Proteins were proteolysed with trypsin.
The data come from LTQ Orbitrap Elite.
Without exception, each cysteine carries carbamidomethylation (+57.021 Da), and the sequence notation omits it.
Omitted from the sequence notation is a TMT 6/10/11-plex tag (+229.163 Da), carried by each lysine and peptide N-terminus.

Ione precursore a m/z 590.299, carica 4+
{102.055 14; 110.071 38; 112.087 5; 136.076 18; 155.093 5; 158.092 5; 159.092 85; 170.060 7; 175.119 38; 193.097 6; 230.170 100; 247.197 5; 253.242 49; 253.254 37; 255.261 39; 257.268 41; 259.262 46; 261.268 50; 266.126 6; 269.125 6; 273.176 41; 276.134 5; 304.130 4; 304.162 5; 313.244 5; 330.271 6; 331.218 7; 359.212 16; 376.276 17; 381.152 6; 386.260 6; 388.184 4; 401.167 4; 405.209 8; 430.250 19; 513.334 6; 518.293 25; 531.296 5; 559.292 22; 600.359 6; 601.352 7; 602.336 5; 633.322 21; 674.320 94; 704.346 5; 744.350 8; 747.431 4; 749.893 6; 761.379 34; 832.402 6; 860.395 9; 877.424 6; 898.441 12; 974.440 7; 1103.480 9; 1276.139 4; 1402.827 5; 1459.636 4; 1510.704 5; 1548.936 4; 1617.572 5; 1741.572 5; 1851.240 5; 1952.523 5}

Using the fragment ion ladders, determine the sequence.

With m/z 590.299 and charge 4+, the precursor has a neutral mass of 2357.167 Da.

y series | from C-terminus | start H2O + H+ (19.018):
y1 175.119: +156.101 = R
y2 304.162: +129.043 = E
y3 405.209: +101.047 = T
y4 518.293: +113.084 = L/I
y5 633.322: +115.029 = D
y6 761.379: +128.057 = Q
y7 898.441: +137.062 = H
Gap between the last y ion and the whole peptide (MH+): 1459.73 = a stretch that the mass alone does not identify

b ladder from the N-terminus, baseline proton = 1.007:
b1 359.212: +358.205 = E with the terminal +229.16
b2 430.250: +71.038 = A
b3 559.292: +129.042 = E
b4 674.320: +115.028 = D
b5 860.395: +186.075 = W
b6 974.440: +114.045 = N
b7 1103.480: +129.040 = E

Given the precursor mass, the b ion at 1103.480 and the y ion at 898.441 break bonds that are 357.26 apart: K(+229.16)

The spectrum matches EAEDWNEKHQDLTER, whose calculated mass is 2357.165 Da. The ladders do not distinguish L from I.

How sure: 99%
Interpreted peaks: 102.06 immonium E; 110.07 immonium H; 112.09 immonium R-NH3; 158.09 y1-NH3; 159.09 immonium W; 175.12 y1; 230.17 whole tag; 266.13 internal HQ; 304.16 y2; 331.22 a1; 359.21 b1; 381.15 internal HQD; 388.18 y3-NH3; 405.21 y3; 430.25 b2; 518.29 y4; 531.30 a3; 559.29 b3; 601.35 internal NEK; 633.32 y5; 674.32 b4; 744.35 y6-NH3; 749.89 y10++; 761.38 y6; 832.40 a5; 860.40 b5; 898.44 y7; 974.44 b6; 1103.48 b7